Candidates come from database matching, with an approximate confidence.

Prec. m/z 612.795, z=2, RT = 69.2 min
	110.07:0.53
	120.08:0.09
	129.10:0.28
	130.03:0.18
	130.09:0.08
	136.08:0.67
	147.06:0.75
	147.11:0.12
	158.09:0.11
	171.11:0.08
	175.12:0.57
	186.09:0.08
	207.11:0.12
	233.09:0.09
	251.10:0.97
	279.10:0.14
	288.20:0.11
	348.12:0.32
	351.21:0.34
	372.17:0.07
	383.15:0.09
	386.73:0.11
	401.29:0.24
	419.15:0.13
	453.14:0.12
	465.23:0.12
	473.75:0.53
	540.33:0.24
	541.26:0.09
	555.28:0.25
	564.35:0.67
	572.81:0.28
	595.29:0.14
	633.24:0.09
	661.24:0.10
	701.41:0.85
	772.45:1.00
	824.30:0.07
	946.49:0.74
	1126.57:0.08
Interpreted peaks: 110.07 immonium H; 136.08 immonium Y; 158.09 y1-NH3; 175.12 y1; 251.10 a2; 279.10 b2; 288.20 y2; 351.21 y5++; 372.17 internal AHY; 383.15 internal C[Propionamide]AH; 386.73 y6++; 401.29 y3; 453.14 b3; 465.23 y7-NH3++; 473.75 y7++; 555.28 y8++; 564.35 y4; 633.24 a5; 661.24 b5; 701.41 y5; 772.45 y6; 824.30 b6; 946.49 y7
Sequence: DYC[Propionamide]AHYLIR
Certainty: probable
Calculated monoisotopic mass: 1223.5757 Da
Matched intensity: 73%
Bond coverage: 8 of 8
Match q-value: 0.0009
Order not fixed by the main ion series: none

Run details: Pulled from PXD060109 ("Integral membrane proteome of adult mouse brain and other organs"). The sample was taken from Mus musculus. The sample: genotype: wild type; material: heart; extract: integral membrane fraction (carbonate-extracted); time: adult. Protease: trypsin.